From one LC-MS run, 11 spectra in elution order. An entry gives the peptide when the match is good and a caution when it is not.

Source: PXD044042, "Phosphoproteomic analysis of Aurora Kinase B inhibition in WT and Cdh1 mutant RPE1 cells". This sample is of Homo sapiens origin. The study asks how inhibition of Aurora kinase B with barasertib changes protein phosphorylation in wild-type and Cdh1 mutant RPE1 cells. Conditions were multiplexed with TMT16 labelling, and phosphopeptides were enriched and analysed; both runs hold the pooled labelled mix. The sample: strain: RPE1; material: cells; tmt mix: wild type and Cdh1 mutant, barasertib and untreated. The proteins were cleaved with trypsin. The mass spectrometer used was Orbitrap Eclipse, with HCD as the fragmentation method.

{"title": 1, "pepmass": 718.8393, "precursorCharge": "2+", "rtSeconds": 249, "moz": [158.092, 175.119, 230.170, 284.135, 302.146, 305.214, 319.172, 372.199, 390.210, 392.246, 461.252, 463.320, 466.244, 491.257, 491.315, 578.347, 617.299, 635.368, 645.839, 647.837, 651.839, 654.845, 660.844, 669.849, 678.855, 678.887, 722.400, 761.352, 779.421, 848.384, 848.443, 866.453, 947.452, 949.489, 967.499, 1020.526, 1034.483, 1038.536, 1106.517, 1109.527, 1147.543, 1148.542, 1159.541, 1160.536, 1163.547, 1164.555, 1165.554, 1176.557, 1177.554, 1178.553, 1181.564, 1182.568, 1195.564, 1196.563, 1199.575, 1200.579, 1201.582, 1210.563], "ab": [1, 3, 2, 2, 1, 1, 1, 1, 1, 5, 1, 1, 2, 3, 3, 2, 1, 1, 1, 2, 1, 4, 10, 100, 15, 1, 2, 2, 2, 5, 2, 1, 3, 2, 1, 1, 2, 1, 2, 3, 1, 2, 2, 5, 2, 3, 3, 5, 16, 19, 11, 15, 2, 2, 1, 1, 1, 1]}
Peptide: [+304.2071]-SVSGSGS[+79.9663]TAGSR
Conf.: 0.75
Next best: [+304.2071]-SVSGSGST[+79.9663]AGSR, 0.15
Taxon: Homo sapiens
Fragment annotation for the first candidate: [(175.119, "y1"), (319.172, "y3"), (390.210, "y4"), (491.257, "y5"), (392.246, "b1"), (491.315, "b2"), (578.347, "b3"), (635.368, "b4"), (722.400, "b5"), (779.421, "b6"), (158.092, "y1-NH3"), (302.146, "y3-NH3"), (372.199, "y4-H2O"), (617.299, "y7-H3PO4"), (761.352, "y9-H3PO4"), (848.384, "y10-H3PO4"), (947.452, "y11-H3PO4"), (848.443, "b7-H3PO4"), (949.489, "b8-H3PO4"), (1020.526, "b9-H3PO4"), (463.320, "a2"), (669.849, "parent-H3PO4++"), (305.214, "intact tag")]

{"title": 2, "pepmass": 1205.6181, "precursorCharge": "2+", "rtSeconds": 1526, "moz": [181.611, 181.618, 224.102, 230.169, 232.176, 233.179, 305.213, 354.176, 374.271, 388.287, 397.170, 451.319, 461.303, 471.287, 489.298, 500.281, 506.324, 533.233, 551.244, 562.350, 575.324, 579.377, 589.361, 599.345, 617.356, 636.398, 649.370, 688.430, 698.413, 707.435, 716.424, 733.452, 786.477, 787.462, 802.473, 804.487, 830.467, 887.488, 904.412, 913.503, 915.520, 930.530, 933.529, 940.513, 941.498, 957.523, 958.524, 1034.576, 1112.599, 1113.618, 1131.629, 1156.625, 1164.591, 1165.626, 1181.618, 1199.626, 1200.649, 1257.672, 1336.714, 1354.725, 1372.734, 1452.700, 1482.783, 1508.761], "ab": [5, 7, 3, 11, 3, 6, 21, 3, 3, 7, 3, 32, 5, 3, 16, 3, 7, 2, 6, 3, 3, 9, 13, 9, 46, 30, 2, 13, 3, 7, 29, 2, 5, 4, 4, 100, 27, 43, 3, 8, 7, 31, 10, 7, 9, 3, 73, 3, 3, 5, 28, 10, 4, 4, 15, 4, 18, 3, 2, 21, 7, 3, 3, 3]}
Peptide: [+304.2071]-PSQVNGAPGS[+79.9663]PTEPAGQK[+304.2071]
Conf.: 0.98
Matched intensity: 86%; Taxon: Homo sapiens; Residues whose order the peaks leave open: P1-S2, P8-G9
Fragment annotation: [(451.319, "y1"), (579.377, "y2"), (636.398, "y3"), (707.435, "y4"), (804.487, "y5"), (933.529, "y6"), (1034.576, "y7"), (1131.629, "y8"), (1452.700, "y11"), (489.298, "b2"), (617.356, "b3"), (716.424, "b4"), (830.467, "b5"), (887.488, "b6"), (958.524, "b7"), (1112.599, "b9"), (562.350, "y2-NH3"), (787.462, "y5-NH3"), (915.520, "y6-H2O"), (1113.618, "y8-H2O"), (1200.649, "y9-H3PO4"), (1257.672, "y10-H3PO4"), (1354.725, "y11-H3PO4"), (1482.783, "y13-H3PO4"), (471.287, "b2-H2O"), (599.345, "b3-H2O"), (698.413, "b4-H2O"), (940.513, "b7-H2O"), (941.498, "b7-NH3"), (1181.618, "b10-H3PO4"), (1508.761, "b13-H3PO4"), (374.271, "a1"), (461.303, "a2"), (589.361, "a3"), (688.430, "a4"), (802.473, "a5"), (930.530, "a7"), (1156.625, "parent-H3PO4++"), (354.176, "internal-PAGQ"), (305.213, "intact tag")]

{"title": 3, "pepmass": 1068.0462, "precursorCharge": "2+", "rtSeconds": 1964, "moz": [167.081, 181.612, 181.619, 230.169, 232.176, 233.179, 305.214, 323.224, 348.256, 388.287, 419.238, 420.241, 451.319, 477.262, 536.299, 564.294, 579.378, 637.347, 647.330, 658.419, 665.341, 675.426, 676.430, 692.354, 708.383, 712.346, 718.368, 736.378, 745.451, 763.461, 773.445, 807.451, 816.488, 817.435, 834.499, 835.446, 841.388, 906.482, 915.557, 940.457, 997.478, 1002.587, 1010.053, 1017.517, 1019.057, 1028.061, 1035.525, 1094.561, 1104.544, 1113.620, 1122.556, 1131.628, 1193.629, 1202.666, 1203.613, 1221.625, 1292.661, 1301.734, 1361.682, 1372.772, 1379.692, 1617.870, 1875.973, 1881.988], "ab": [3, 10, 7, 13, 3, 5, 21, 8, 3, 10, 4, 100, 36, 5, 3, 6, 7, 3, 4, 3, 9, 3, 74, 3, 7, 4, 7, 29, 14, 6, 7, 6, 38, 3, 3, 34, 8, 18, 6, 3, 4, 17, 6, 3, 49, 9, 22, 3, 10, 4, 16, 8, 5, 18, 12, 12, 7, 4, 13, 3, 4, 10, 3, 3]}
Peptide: [+304.2071]-N[+0.9840]GS[+79.9663]TAVAESVASPQK[+304.2071]
Conf.: 0.75
Fragment annotation: [(451.319, "y1"), (579.378, "y2"), (676.430, "y3"), (763.461, "y4"), (834.499, "y5"), (420.241, "b1"), (477.262, "b2"), (658.419, "y3-H2O"), (745.451, "y4-H2O"), (816.488, "y5-H2O"), (915.557, "y6-H2O"), (1002.587, "y7-H2O"), (1131.628, "y8-H2O"), (1202.666, "y9-H2O"), (1301.734, "y10-H2O"), (1372.772, "y11-H2O"), (1617.870, "y14-H3PO4"), (647.330, "b4-H3PO4"), (718.368, "b5-H3PO4"), (817.435, "b6-H3PO4"), (1017.517, "b8-H3PO4"), (1104.544, "b9-H3PO4"), (1203.613, "b10-H3PO4"), (1361.682, "b12-H3PO4"), (1019.057, "parent-H3PO4++"), (305.214, "intact tag")]

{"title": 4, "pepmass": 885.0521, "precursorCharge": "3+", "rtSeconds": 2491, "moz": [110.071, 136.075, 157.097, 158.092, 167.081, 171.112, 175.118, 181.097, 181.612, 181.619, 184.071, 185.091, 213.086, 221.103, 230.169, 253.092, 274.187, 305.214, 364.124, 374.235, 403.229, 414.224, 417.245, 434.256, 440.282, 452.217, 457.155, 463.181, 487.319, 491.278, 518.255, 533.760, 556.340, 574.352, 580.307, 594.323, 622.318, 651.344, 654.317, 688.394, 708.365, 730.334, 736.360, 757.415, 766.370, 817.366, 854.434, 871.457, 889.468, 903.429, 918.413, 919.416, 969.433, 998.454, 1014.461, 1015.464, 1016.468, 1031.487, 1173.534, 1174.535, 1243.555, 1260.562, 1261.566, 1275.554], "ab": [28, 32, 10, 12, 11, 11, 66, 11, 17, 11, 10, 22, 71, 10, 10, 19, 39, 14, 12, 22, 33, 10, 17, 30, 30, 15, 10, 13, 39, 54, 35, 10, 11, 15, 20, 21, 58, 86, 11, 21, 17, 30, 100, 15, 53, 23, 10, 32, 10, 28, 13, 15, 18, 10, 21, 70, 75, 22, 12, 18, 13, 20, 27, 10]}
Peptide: [+304.2071]-S[+79.9663]LSNS[+79.9663]NPDISGTPTSPDDEVR isolated at M+1
Conf.: 0.95
Matched intensity: 38%; Taxon: Homo sapiens; Residues whose order the peaks leave open: S1-I9, G11-T12, P16-D17
Fragment annotation: [(175.118, "y1"), (274.187, "y2"), (403.229, "y3"), (518.255, "y4"), (730.334, "y6"), (817.366, "y7"), (918.413, "y8"), (1015.464, "y9"), (1173.534, "y11"), (1260.562, "y12"), (158.092, "y1-NH3"), (487.319, "b2-H3PO4"), (574.352, "b3-H3PO4"), (654.317, "b3-H2O"), (688.394, "b4-H3PO4"), (969.433, "b6-H3PO4"), (457.155, "internal-PDDE"), (305.214, "intact tag"), (919.416, "y8 isotope"), (1016.468, "y9 isotope"), (1174.535, "y11 isotope"), (1261.566, "y12 isotope")]

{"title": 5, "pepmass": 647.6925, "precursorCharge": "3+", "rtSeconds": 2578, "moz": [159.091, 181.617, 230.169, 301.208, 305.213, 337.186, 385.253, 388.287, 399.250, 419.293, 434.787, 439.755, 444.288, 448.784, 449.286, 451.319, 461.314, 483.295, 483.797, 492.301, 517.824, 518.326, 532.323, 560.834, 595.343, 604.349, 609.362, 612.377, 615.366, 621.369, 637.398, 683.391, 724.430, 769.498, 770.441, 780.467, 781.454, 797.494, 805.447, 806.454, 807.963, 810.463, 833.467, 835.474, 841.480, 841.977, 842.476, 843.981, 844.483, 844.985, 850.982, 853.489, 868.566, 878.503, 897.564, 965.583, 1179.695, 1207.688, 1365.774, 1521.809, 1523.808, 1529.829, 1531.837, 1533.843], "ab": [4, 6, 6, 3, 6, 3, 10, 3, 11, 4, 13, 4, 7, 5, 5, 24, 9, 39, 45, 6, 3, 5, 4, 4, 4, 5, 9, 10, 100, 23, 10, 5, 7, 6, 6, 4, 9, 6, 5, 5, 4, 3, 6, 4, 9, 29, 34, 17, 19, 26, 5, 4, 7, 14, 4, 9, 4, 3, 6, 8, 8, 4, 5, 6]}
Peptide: [+304.2071]-RPAPAVS[+79.9663]PGSWK[+304.2071]
Conf.: 0.99
Matched intensity: 34%; Taxon: Homo sapiens; Residues whose order the peaks leave open: P2-A5
Fragment annotation: [(451.319, "y1"), (637.398, "y2"), (724.430, "y3"), (781.454, "y4"), (878.503, "y5"), (439.755, "y5++"), (461.314, "b1"), (797.494, "b5"), (399.250, "b5++"), (448.784, "b6++"), (612.377, "b3-NH3"), (780.467, "b5-NH3"), (965.583, "b7-H3PO4"), (483.295, "b7-H3PO4++"), (769.498, "a5"), (337.186, "internal-PAPA"), (159.091, "immonium W"), (305.213, "intact tag"), (449.286, "b6++ isotope"), (483.797, "b7-H3PO4++ isotope")]

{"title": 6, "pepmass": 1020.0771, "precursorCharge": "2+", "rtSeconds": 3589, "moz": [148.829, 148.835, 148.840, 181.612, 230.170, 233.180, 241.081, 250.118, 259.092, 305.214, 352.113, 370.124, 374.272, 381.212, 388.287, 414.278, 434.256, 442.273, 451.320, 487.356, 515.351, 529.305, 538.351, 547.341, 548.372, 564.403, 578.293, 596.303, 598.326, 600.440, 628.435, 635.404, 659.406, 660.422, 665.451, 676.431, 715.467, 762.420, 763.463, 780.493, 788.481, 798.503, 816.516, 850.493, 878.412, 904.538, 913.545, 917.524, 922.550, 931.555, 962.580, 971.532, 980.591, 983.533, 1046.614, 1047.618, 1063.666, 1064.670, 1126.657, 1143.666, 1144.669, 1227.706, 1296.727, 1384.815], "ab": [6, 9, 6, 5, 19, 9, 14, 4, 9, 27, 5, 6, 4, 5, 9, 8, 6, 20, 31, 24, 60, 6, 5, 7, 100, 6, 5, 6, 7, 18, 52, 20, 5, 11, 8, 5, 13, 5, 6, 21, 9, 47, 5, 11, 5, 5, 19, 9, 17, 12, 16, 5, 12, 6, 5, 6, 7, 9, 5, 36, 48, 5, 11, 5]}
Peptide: [+304.2071]-PLIST[+79.9663]PPVSSQPK[+304.2071]
Conf.: 0.98
Matched intensity: 57%; Taxon: Homo sapiens; Residues whose order the peaks leave open: P1-L2, P7-V8
Fragment annotation: [(451.320, "y1"), (548.372, "y2"), (676.431, "y3"), (763.463, "y4"), (850.493, "y5"), (1046.614, "y7"), (1143.666, "y8"), (515.351, "b2"), (628.435, "b3"), (715.467, "b4"), (659.406, "y3-NH3"), (931.555, "y6-H2O"), (798.503, "b5-H3PO4"), (374.272, "a1"), (487.356, "a2"), (600.440, "a3"), (381.212, "internal-PPVS"), (596.303, "internal-PPVSSQ"), (305.214, "intact tag"), (1047.618, "y7 isotope"), (1144.669, "y8 isotope")]

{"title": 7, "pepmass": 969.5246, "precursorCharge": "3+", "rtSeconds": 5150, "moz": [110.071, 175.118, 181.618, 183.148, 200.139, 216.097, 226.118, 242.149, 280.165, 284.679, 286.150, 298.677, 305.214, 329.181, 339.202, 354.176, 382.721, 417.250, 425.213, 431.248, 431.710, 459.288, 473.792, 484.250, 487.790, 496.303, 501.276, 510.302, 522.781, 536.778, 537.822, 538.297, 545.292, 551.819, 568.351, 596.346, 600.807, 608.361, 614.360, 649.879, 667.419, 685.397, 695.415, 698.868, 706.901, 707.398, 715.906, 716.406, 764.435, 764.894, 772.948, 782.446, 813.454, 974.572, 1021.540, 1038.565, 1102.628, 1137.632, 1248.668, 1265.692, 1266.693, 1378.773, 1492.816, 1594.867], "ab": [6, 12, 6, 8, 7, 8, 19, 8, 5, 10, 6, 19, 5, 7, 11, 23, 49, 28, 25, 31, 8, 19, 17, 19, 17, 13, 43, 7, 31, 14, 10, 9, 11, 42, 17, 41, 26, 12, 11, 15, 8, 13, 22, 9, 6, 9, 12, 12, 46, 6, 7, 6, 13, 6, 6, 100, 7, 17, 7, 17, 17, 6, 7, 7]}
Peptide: [+304.2071]-PGHVS[+79.9663]PLQLTNIQVPQQALPTQR
Conf.: 0.99
Matched intensity: 80%; Taxon: Homo sapiens; Residues whose order the peaks leave open: P1-G2, P6-L7, L9-T10, P15-Q16, P20-Q22
Fragment annotation: [(175.118, "y1"), (501.276, "y4"), (614.360, "y5"), (685.397, "y6"), (813.454, "y7"), (1038.565, "y9"), (1137.632, "y10"), (1265.692, "y11"), (1378.773, "y12"), (1492.816, "y13"), (459.288, "b2"), (596.346, "b3"), (298.677, "b3++"), (695.415, "b4"), (431.710, "b5++"), (536.778, "b7++"), (600.807, "b8++"), (764.894, "b11++"), (286.150, "y2-NH3"), (484.250, "y4-NH3"), (1021.540, "y9-NH3"), (1248.668, "y11-NH3"), (339.202, "b4-H2O++"), (764.435, "b5-H3PO4"), (382.721, "b5-H3PO4++"), (431.248, "b6-H3PO4++"), (487.790, "b7-H3PO4++"), (1102.628, "b8-H3PO4"), (551.819, "b8-H3PO4++"), (608.361, "b9-H3PO4++"), (698.868, "b10-H2O++"), (715.906, "b11-H3PO4++"), (568.351, "a3"), (667.419, "a4"), (216.097, "internal-TN"), (226.118, "internal-PQ"), (242.149, "internal-LQ"), (329.181, "internal-LTN"), (354.176, "internal-PQQ"), (425.213, "internal-PQQA"), (538.297, "internal-PQQAL"), (110.071, "immonium H"), (305.214, "intact tag"), (716.406, "b11-H3PO4++ isotope"), (1266.693, "y11 isotope")]

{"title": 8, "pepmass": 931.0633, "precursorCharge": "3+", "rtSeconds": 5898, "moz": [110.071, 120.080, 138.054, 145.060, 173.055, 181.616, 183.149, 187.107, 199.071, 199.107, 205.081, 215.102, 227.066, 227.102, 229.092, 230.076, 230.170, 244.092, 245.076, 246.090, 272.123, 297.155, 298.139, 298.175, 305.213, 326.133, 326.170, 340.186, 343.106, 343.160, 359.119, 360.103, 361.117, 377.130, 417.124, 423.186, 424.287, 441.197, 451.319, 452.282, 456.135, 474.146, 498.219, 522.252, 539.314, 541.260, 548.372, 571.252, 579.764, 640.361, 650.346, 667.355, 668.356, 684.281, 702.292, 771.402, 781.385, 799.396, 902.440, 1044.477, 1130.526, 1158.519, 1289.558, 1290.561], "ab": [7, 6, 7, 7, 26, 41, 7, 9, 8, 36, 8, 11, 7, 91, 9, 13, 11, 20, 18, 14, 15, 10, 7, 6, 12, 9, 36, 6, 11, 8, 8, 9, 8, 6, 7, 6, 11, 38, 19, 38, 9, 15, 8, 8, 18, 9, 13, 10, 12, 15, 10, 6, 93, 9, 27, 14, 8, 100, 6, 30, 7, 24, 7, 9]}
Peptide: [+304.2071]-FSEMMNNMGGDEDVDLPEVDGAD
Conf.: 0.90
Matched intensity: 78%; Taxon: Homo sapiens; Residues whose order the peaks leave open: M5-N6, G9-L16, P17-V19, D20-G21, A22-D23
Fragment annotation: [(205.081, "y2"), (377.130, "y4"), (702.292, "y7"), (452.282, "b1"), (539.314, "b2"), (668.356, "b3"), (799.396, "b4"), (1044.477, "b6"), (1158.519, "b7"), (1289.558, "b8"), (244.092, "y3-H2O"), (359.119, "y4-H2O"), (684.281, "y7-H2O"), (650.346, "b3-H2O"), (781.385, "b4-H2O"), (424.287, "a1"), (640.361, "a3"), (771.402, "a4"), (1130.526, "a7"), (145.060, "internal-GD-CO"), (173.055, "internal-GD"), (187.107, "internal-DV-CO"), (199.107, "internal-PE-CO"), (215.102, "internal-DV"), (227.066, "internal-DE-H2O"), (227.102, "internal-PE"), (229.092, "internal-NN"), (230.076, "internal-GGD"), (245.076, "internal-DE"), (246.090, "internal-MN"), (272.123, "internal-VDG"), (326.170, "internal-DLP"), (340.186, "internal-LPE"), (343.160, "internal-VDGA"), (360.103, "internal-DED"), (361.117, "internal-MGGD"), (417.124, "internal-GDED"), (441.197, "internal-PEVD"), (498.219, "internal-PEVDG"), (120.080, "immonium F"), (305.213, "intact tag"), (1290.561, "b8 isotope")]

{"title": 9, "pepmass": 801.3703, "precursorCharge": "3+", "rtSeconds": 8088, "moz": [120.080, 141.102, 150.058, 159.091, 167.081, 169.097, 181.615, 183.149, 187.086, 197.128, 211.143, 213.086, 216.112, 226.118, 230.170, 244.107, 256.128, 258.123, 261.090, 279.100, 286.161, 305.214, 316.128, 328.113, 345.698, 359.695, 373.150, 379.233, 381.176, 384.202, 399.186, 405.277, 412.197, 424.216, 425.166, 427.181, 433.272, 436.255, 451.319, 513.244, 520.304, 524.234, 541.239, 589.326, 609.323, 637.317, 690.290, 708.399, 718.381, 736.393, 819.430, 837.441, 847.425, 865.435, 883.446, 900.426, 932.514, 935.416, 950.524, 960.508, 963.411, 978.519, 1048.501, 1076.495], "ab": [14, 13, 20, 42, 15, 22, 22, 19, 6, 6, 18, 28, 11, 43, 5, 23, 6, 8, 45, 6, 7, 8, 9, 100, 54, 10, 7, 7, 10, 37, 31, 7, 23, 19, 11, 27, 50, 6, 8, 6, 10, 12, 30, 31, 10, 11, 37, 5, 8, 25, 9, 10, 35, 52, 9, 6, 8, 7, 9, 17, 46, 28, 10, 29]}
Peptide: [+304.2071]-QSS[+79.9663]FEIPDDVPLPAGWEM
Conf.: 0.98
Matched intensity: 58%; Taxon: Homo sapiens; Residues whose order the peaks leave open: S3-E5, P7-V10, P11-L12, P13-W16
Fragment annotation: [(150.058, "y1"), (279.100, "y2"), (690.290, "y6"), (900.426, "y8"), (433.272, "b1"), (520.304, "b2"), (963.411, "b5"), (1076.495, "b6"), (261.090, "y2-H2O"), (589.326, "b3-H3PO4"), (736.393, "b4-H3PO4"), (865.435, "b5-H3PO4"), (978.519, "b6-H3PO4"), (405.277, "a1"), (935.416, "a5"), (1048.501, "a6"), (226.118, "internal-PAG"), (328.113, "internal-PDD"), (373.150, "internal-GWE"), (379.233, "internal-PLPA"), (412.197, "internal-PAGW"), (427.181, "internal-PDDV"), (436.255, "internal-PLPAG"), (524.234, "internal-PDDVP"), (541.239, "internal-PAGWE"), (637.317, "internal-PDDVPL"), (120.080, "immonium F"), (159.091, "immonium W"), (305.214, "intact tag")]

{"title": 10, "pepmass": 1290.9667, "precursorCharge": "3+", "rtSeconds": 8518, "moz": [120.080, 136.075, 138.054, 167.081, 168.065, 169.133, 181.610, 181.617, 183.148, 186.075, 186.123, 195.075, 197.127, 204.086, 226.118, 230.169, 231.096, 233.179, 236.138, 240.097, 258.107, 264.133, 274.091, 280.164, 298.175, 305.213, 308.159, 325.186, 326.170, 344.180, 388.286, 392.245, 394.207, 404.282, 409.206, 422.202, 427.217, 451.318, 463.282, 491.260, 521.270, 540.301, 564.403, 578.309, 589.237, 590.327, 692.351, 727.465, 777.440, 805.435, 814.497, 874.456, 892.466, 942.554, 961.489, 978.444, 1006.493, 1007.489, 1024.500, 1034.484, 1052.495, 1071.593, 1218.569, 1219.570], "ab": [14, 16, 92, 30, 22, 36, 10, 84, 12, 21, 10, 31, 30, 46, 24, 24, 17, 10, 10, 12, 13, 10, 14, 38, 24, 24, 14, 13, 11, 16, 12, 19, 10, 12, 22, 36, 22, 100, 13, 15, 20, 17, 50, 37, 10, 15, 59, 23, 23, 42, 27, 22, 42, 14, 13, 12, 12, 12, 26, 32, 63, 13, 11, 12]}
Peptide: [+304.2071]-SADNLSC[+57.0215]PS[+79.9663]PLNVMEPVTELMQEQSYLK[+304.2071] isolated at M+2
Conf.: 0.95
Matched intensity: 52%; Taxon: Homo sapiens; Residues whose order the peaks leave open: P8-Q22
Fragment annotation: [(451.318, "y1"), (564.403, "y2"), (727.465, "y3"), (814.497, "y4"), (942.554, "y5"), (1071.593, "y6"), (392.245, "b1"), (463.282, "b2"), (578.309, "b3"), (692.351, "b4"), (805.435, "b5"), (892.466, "b6"), (1052.495, "b7"), (874.456, "b6-H2O"), (1034.484, "b7-H2O"), (1218.569, "b9-H3PO4"), (777.440, "a5"), (1024.500, "a7"), (280.164, "internal-PVT-H2O"), (298.175, "internal-PVT"), (308.159, "internal-EPV-H2O"), (325.186, "internal-PLN"), (326.170, "internal-EPV"), (344.180, "internal-TEL"), (427.217, "internal-EPVT"), (540.301, "internal-PVTEL"), (589.237, "internal-PS[+79.9663]PLN"), (136.075, "immonium Y"), (305.213, "intact tag"), (1219.570, "b9-H3PO4 isotope")]

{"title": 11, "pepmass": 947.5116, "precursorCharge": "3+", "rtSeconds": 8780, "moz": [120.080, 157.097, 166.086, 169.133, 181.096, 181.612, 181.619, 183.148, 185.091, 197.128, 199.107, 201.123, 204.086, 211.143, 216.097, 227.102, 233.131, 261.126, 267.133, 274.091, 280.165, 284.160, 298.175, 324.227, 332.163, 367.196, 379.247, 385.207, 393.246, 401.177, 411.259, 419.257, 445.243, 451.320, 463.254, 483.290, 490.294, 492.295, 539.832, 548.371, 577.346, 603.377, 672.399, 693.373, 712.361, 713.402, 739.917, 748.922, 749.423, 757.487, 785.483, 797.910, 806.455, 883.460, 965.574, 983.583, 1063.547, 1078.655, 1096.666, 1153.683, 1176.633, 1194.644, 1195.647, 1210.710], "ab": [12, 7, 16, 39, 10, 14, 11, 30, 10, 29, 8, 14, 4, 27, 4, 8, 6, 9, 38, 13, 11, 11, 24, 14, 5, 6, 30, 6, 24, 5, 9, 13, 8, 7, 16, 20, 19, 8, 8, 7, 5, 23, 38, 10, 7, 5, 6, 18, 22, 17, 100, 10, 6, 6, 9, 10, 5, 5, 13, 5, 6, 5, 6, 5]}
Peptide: [+304.2071]-NAIS[+79.9663]LPTIGGSQALM[+15.9949]LPLLSPVTF
Conf.: 0.99
Matched intensity: 47%; Taxon: Homo sapiens; Residues whose order the peaks leave open: S4-L5, P6-I8, G9-S20, P21-V22
Fragment annotation: [(166.086, "y1"), (267.133, "y2"), (463.254, "y4"), (419.257, "b1"), (490.294, "b2"), (603.377, "b3"), (883.460, "b5"), (1194.644, "b8"), (445.243, "y4-H2O"), (672.399, "b4-H3PO4"), (785.483, "b5-H3PO4"), (983.583, "b7-H3PO4"), (1063.547, "b7-H2O"), (1096.666, "b8-H3PO4"), (1176.633, "b8-H2O"), (1153.683, "b9-H3PO4"), (1210.710, "b10-H3PO4"), (280.165, "internal-LSP-H2O"), (284.160, "internal-SPV"), (298.175, "internal-LSP"), (324.227, "internal-LPL"), (332.163, "internal-ALM[+15.9949]"), (385.207, "internal-SPVT"), (411.259, "internal-PLLS"), (120.080, "immonium F"), (1195.647, "b8 isotope")]